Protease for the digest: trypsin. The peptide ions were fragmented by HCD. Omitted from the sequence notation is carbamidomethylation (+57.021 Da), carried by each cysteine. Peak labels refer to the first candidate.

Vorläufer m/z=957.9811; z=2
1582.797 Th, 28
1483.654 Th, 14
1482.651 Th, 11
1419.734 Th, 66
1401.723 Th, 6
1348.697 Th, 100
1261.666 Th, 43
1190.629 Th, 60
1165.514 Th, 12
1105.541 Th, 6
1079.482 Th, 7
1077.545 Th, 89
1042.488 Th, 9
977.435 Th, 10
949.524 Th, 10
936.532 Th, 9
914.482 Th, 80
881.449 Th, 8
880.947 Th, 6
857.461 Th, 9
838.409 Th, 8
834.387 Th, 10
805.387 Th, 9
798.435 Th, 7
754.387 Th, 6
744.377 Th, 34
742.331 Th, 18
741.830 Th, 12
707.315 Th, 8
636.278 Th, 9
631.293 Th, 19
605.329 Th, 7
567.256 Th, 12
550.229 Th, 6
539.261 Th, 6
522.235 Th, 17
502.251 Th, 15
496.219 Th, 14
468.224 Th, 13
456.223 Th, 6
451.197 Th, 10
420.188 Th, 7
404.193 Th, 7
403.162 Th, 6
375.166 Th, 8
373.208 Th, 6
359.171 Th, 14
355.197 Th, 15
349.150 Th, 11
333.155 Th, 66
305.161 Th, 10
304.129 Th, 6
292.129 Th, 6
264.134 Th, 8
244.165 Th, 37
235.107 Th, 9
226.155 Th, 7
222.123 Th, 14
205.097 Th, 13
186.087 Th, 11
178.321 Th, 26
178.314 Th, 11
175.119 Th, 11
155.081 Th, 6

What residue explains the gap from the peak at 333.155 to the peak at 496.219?
A gap of 163.064 fits tyrosine (Y), residue mass 163.063.

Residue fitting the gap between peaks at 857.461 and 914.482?
The spacing of 57.021 matches glycine (G), whose residue mass is 57.021.

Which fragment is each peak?
244.165 y2 +PK, 373.208 y3 +E, 502.251 y4 +E, 631.293 y5 +E, 744.377 y6 +L, 857.461 y7 +I, 914.482 y8 +G, 1077.545 y9 +Y, 1190.629 y10 +L, 1261.666 y11 +A, 1348.697 y12 +S, 1419.734 y13 +A, 1582.797 y14 +Y, 205.097 b2 +FG, 333.155 b3 +Q, 496.219 b4 +Y, 567.256 b5 +A, 838.409 b8 +SAL, 226.155 y2-H2O, 355.197 y3-H2O, 1401.723 y13-H2O, 550.229 b5-NH3, 636.278 b6-H2O, 707.315 b7-H2O, 305.161 a3, 468.224 a4, 539.261 a5, 186.087 int. GQ, 235.107 int. YA, 264.134 int. QY-CO, 292.129 int. QY, 349.150 int. GQY, 420.188 int. GQYA

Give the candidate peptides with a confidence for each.
* FGQYASALYGILEEEPK: 99%
Apparently also in the isolation window: YNGVAAMEILGTPAPGYSTGDAMAEVER [z=3] - 175.119 y1, 805.387 y7, 977.435 y9, 1165.514 y11, 1482.651 y14